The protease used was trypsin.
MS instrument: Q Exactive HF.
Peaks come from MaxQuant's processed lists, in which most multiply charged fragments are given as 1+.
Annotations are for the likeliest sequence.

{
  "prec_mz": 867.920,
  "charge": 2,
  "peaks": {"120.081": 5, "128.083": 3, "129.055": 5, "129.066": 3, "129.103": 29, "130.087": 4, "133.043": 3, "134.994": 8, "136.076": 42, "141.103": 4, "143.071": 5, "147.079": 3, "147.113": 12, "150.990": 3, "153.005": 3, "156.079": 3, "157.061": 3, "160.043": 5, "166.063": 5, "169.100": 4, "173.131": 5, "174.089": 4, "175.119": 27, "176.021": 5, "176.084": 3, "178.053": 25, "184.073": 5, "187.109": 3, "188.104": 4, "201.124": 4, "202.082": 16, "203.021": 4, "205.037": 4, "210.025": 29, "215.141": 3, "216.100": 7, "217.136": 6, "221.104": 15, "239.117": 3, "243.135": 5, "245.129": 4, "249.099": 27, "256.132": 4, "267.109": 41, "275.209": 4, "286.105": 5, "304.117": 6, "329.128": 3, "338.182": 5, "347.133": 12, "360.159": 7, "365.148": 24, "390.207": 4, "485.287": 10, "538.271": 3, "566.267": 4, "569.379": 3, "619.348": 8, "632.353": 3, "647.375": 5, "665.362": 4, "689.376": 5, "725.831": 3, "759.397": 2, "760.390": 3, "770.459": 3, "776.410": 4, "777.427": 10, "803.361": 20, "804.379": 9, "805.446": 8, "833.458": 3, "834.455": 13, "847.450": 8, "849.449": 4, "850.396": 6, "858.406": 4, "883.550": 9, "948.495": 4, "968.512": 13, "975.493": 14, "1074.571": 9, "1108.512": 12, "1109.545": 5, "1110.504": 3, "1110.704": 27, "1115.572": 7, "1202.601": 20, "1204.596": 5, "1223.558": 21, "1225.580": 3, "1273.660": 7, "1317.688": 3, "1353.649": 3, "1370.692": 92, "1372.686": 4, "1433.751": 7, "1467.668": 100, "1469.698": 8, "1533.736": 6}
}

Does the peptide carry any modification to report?
Nope.

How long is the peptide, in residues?
It has 15 residues.

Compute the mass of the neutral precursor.
Result 1733.825 Da; calc: (m/z − 1.00728) × 2.

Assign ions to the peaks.
y1 +K 147.113, y2 +K 275.209, y5 +NTE 619.348, y7 +SV 805.446, y8 +Y 968.512, y9 +F 1115.572, y10 +S 1202.601, y11 +A 1273.660, y12 +P 1370.692, y13 +Y 1533.736, b2 +NS 202.082, b3 +Y 365.148, y1-H2O 129.103, y1-NH3 130.087, y12-NH3 1353.649, b2-H2O 184.073, b3-H2O 347.133, a2 174.089, PAS internal 256.132, PASFY internal 566.267, Imm-F 120.081, Imm-Y 136.076

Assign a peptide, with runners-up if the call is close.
{"NSYPASFYSVNTEKK": "99%"}

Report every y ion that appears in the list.
y1, y2, y5, y7, y8, y9, y10, y11, y12 and y13.

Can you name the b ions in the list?
b2 and b3.

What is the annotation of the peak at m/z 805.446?
The ion observed at m/z 805.446 is y7. It represents the last 7 residues (SVNTEKK), charge 1+.

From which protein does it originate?
26S proteasome regulatory subunit RPN3 (RPN3, P40016, Saccharomyces cerevisiae), residues 112 to 126.